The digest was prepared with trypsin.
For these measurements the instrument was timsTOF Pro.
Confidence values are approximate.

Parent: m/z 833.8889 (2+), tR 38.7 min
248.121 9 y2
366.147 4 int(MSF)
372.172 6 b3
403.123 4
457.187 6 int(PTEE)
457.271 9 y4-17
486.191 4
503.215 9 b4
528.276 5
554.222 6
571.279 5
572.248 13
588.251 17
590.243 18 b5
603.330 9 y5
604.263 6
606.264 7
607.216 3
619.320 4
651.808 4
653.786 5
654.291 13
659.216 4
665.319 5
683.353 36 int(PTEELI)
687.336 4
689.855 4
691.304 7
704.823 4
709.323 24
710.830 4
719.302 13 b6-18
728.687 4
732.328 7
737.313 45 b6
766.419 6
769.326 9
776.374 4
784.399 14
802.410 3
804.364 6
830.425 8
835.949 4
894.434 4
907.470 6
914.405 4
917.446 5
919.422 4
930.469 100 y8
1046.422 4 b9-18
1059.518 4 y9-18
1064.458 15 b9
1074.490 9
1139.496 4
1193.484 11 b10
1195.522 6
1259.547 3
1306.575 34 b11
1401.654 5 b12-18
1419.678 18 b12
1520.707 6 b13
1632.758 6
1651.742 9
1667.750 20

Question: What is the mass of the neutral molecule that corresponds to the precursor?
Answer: Multiplying (m/z − 1.00728) by 2 gives a neutral mass of 1665.763 Da.

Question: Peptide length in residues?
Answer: It has 14 residues.

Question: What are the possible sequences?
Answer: LEEMSFPTEELITQ
Assignment confidence: confident, 99%

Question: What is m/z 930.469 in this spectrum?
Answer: At m/z 930.469 the ion is y8, which denotes the last 8 residues (PTEELITQ), charge 1+.

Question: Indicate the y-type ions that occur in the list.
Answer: y2, y5 and y8.

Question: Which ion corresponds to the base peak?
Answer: The signal at m/z 930.469 corresponds to y8, namely the last 8 residues (PTEELITQ), charge 1+.

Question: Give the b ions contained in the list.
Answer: b3, b4, b5, b6, b9, b10, b11, b12 and b13.